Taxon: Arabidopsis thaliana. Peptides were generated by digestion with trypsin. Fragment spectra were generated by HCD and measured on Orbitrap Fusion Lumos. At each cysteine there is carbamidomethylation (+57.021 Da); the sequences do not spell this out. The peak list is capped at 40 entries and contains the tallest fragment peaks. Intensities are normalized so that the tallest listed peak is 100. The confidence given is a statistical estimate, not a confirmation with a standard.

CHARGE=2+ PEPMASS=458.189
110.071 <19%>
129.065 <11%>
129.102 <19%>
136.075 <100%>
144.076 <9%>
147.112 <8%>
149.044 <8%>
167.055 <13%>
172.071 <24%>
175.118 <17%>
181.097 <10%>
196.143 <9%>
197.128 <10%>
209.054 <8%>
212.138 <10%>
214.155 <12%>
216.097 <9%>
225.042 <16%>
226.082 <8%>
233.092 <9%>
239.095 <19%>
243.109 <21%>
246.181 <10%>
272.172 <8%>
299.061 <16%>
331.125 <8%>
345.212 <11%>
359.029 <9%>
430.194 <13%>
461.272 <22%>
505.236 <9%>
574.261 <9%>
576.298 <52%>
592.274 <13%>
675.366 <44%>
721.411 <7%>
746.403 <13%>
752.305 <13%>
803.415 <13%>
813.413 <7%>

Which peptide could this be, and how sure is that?
  YCCSPTK	95%

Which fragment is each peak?
| m/z | ion |
|---|---|
| 136.075 | Y immonium |
| 129.102 | y1-H2O |
| 592.274 | y5 |
| 752.305 | y6 |
| 345.212 | y3 |
| 574.261 | y5-H2O |
| 147.112 | y1 |

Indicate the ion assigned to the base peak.
Peak m/z 136.075 -> Y immonium: the immonium ion of tyrosine.

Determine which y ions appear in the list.
y1, y3, y5 and y6.

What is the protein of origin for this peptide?
Polypyrimidine tract-binding protein homolog 3 (At1g43190, Q6ICX4), residues 349 to 355; the same sequence is also encoded elsewhere (other genes: 4).

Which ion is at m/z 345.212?
m/z 345.212 corresponds to y3, i.e. the last 3 residues (PTK), charge 1+.